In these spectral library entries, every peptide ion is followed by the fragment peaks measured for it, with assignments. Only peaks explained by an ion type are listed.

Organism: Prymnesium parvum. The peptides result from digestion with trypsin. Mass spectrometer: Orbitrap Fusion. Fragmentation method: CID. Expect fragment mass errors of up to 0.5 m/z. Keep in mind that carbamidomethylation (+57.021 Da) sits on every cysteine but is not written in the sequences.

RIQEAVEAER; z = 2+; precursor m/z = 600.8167
175.05=43 y1
375.23=73 y3
499.18=18 a4
510.18=8 b4-17
527.33=59 b4
570.35=12 a5
592.29=100 parent-18^2
674.31=29 y6
697.38=21 b6
826.50=93 b7
897.46=20 b8
931.34=19 y8
932.39=10 y8 isotope
1026.60=92 b9
1044.49=34 y9
Certainty: secure

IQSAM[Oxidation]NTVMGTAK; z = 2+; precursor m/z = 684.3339
218.02=4 y2
225.15=10 b2-17
242.17=23 b2
319.24=5 y3
329.20=9 b3
376.17=11 y4
507.25=16 y5
508.17=3 y5 isotope
520.34=7 y10^2
547.30=5 b5
563.76=6 y11^2
606.41=5 y6
675.79=45 parent-18^2
762.41=4 b7
821.48=10 y8
861.35=9 b8
862.29=4 b8 isotope
968.48=16 y9
969.60=5 y9 isotope
992.45=3 b9
1039.55=9 y10
1126.57=100 y11
1127.58=38 y11 isotope
1150.65=7 b11
Certainty: secure

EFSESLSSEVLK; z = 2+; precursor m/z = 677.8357
249.18=9 a2
259.07=5 b2-18
260.21=11 y2
277.09=9 b2
346.16=11 b3-18
359.27=9 y3
470.29=10 y4-18
475.21=16 b4-18
488.37=13 y4
493.14=7 b4
530.86=4 y10-18^2
539.77=7 y10^2
562.21=16 b5-18
575.36=33 y5
576.35=8 y5 isotope
662.42=100 y6
663.41=28 y6 isotope
668.86=24 parent-18^2
693.29=8 b6
762.32=15 b7-18
763.21=4 b7-18 isotope
775.53=33 y7
776.50=8 y7 isotope
780.32=4 b7
862.55=52 y8
863.53=19 y8 isotope
991.54=8 y9
1077.48=11 b10-18
1078.59=32 y10
1079.63=11 y10 isotope
1095.48=5 b10
1190.65=9 b11-18
1191.51=5 b11-18 isotope
Certainty: secure

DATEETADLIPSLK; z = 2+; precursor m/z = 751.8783
347.32=2 y3
426.35=7 y4-18
444.31=100 y4
445.28=14 y4 isotope
528.25=2 b5-18
546.15=2 b5
557.39=14 y5
558.28=4 y5 isotope
629.29=3 b6-18
647.26=4 b6
670.36=3 y6
700.37=4 b7-18
718.23=3 b7
742.89=8 parent-18^2
785.46=10 y7
786.44=6 y7 isotope
928.43=3 b9-18
946.45=14 b9
947.41=6 b9 isotope
957.64=6 y9
1041.47=14 b10-18
1042.45=6 b10-18 isotope
1059.54=61 b10
Certainty: secure

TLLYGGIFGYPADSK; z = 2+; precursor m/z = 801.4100
517.29=100 y5
548.29=19 b5
694.45=16 y13^2
700.53=17 b7-18
718.38=18 b7
737.31=54 y7
751.22=20 y14^2
792.43=20 parent-18^2
865.49=19 b8
884.52=93 y8
980.53=17 y9-17
1054.59=36 y10
1067.54=23 b10-18
1085.51=46 b10
1111.68=75 y11
1112.64=26 y11 isotope
1274.52=40 y12
Certainty: secure